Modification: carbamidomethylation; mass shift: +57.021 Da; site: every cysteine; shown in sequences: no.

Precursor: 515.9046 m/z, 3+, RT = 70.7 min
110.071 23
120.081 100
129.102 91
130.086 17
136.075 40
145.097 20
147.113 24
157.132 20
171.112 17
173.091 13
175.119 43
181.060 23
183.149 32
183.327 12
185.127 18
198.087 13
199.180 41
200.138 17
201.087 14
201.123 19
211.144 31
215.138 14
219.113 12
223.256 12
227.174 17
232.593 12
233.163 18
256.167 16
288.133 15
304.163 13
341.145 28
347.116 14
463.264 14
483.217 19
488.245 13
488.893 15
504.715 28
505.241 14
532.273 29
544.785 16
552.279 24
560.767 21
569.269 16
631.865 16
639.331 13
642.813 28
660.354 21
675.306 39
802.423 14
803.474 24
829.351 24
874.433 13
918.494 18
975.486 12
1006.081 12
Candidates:
#1 NM(+15.99)FQDSFKDIER | very likely
Chemical formula: C66H100N18O23S; Calculated mass: 1544.6929 Da; Precursor mass error: -0.6 ppm; Explained intensity: 21%; Bonds covered: 5 of 11; Protein match: Terpene family molecule synthase (BATR1942_08880, A0ABM5LY68); Position in protein: 27-38; Protein's organism: Bacillus atrophaeus; Stretches of unproven order: N1-M2, F3-Q4, D5-K8, D9-I10
Peaks accounted for:
- 175.12: y(1) +R
- 304.16: y(2) +E
- 532.27: y(4) +DI
- 505.24: y(8) 2+
- 642.81: y(10) 2+ +FQ
- 560.77: y(9)-NH3 2+
- 198.09: b(2)-CH4SO
- 120.08: imm. F

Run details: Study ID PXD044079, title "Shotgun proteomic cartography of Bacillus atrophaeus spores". Sample from Bacillus atrophaeus ATCC 9372. The sample: strain: ATCC 9372; material: spores; extract: SDS-PAGE single band, trypsin digest. The digesting enzyme was trypsin. Measured on Q Exactive HF.